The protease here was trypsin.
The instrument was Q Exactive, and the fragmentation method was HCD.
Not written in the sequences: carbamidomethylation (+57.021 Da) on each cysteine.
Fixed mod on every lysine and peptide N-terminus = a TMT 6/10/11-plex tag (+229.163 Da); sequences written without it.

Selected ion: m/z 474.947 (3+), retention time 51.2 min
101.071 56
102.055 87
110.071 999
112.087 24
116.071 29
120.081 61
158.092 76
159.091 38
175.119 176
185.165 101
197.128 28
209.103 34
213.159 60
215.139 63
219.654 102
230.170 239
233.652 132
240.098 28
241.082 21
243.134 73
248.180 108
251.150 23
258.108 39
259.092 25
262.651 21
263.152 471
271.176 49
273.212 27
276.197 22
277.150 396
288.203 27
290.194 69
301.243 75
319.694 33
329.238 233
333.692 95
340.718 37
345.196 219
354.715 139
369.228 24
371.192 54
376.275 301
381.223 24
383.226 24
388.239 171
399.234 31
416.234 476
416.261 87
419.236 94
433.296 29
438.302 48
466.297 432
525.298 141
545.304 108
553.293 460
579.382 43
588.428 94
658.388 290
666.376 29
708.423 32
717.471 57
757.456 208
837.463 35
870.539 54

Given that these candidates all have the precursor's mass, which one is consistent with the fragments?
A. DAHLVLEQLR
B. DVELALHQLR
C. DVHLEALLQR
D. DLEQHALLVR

A, peptide DAHLVLEQLR.

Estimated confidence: 99%
Fragment assignments: 175.119: y1 | 288.203: y2 | 416.261: y3 | 545.304: y4 | 658.388: y5 | 757.456: y6 | 870.539: y7 | 345.196: b1 | 416.234: b2 | 553.293: b3 | 277.150: b3^2+ | 666.376: b4 | 333.692: b4^2+ | 383.226: b5^2+ | 158.092: y1-NH3 | 271.176: y2-NH3 | 399.234: y3-NH3 | 388.239: a2 | 525.298: a3 | 185.165: int(LV-CO) | 209.103: int(AH) | 213.159: int(LV) | 215.139: int(LE-CO) | 240.098: int(EQ-H2O) | 243.134: int(LE) | 251.150: int(HL) | 258.108: int(EQ) | 371.192: int(LEQ) | 101.071: imm(Q) | 102.055: imm(E) | 110.071: imm(H) | 112.087: imm(R-NH3) | 230.170: cleaved tag